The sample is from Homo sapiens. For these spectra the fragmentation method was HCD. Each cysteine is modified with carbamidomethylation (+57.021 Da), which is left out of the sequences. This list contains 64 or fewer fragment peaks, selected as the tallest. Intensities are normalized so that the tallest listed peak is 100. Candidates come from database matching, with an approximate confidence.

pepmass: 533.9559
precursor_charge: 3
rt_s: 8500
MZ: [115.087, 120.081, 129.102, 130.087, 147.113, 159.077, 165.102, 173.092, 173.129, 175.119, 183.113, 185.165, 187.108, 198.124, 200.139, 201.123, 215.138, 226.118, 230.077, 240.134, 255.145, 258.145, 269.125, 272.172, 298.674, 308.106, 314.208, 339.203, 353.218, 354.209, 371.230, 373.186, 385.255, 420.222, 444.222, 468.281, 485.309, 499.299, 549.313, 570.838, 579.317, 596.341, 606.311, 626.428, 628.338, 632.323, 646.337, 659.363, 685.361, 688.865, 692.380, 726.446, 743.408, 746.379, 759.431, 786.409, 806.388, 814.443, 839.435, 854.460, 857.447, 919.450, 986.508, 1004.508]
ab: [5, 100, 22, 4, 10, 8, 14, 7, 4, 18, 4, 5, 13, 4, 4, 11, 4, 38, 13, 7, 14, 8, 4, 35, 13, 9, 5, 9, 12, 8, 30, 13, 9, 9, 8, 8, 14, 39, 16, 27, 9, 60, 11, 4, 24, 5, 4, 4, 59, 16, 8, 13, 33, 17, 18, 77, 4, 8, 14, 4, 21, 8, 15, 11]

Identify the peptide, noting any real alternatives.
1. KELPQFATGENLPR - firm

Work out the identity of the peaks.
- imm(F), 120.081
- y(7), 786.409
- b(5), 596.341
- y(6), 685.361
- y(4), 499.299
- internal-PQ, 226.118
- y(2), 272.172
- b(6), 743.408
- b(3), 371.230
- y(5), 628.338
- y(8), 857.447
- y(1), 175.119
- y(9)-H2O, 986.508
- y(2)-NH3, 255.145
- y(8)-H2O, 839.435
- b(5)++, 298.674
- internal-PQF, 373.186
- b(3)-H2O, 353.218
- y(9), 1004.508
- y(11)-H2O++, 606.311
- b(5)-NH3, 579.317
- y(3), 385.255
- y(8)-H2O++, 420.222
- internal-LPQ, 339.203
- b(2), 258.145
- b(7), 814.443
- internal-PQFA, 444.222
- internal-TG, 159.077
- b(4), 468.281
- b(2)-H2O, 240.134
- internal-AT, 173.092
- internal-PQ-CO, 198.124

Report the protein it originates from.
Apoptosis inhibitor 5 (API5, Q9BZZ5), residues 84 to 97.

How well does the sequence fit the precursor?
The theoretical m/z is 533.9545, which gives an error of +2.6 ppm.